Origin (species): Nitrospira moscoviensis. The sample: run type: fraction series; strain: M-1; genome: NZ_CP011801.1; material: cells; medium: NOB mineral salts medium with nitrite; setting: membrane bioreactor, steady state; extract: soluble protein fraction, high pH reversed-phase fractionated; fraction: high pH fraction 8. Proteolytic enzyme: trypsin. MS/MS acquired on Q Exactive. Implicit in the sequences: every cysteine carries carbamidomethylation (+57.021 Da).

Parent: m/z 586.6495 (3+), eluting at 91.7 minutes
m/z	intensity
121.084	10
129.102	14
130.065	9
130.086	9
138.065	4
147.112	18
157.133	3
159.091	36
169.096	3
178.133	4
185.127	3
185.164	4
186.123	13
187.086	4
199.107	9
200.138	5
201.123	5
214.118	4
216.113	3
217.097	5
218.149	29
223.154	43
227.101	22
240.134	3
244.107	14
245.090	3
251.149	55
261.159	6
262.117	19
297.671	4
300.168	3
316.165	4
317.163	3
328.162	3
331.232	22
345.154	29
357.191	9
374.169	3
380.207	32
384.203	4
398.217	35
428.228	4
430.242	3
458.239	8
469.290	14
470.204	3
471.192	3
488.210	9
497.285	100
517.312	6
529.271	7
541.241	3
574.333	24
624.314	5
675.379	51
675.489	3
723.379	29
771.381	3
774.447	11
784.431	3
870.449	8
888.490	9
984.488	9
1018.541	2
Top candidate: HIFVPEFNVTGWLAK
Confidence in the match: very high
Source protein: Pyruvate:ferredoxin oxidoreductase alpha subunit (porA, A0A0K2G8Q9)
Measured neutral mass: 1756.927 Da
Fragment matches: 129.102 -> y1-H2O, 130.086 -> y1-NH3, 147.112 -> y1, 157.133 -> internal-LA-CO, 159.091 -> immonium W, 185.127 -> internal-LA, 186.123 -> internal-NV-CO, 199.107 -> internal-PE-CO, 200.138 -> y2-H2O, 201.123 -> y2-NH3, 214.118 -> internal-NV, 216.113 -> internal-GW-CO, 218.149 -> y2, 223.154 -> a2, 227.101 -> internal-PE, 244.107 -> internal-GW, 251.149 -> b2, 261.159 -> internal-IF, 262.117 -> internal-FN, 297.671 -> b5^2+, 300.168 -> internal-WL, 331.232 -> y3, 345.154 -> internal-TGW, 357.191 -> internal-GWL, 374.169 -> internal-PEF, 380.207 -> b3-H2O, 398.217 -> b3, 428.228 -> internal-GWLA, 458.239 -> internal-TGWL, 469.290 -> a4, 488.210 -> internal-PEFN, 497.285 -> b4, 517.312 -> y4, 574.333 -> y5, 675.379 -> y6, 723.379 -> b6, 774.447 -> y7, 870.449 -> b7, 888.490 -> y8, 984.488 -> b8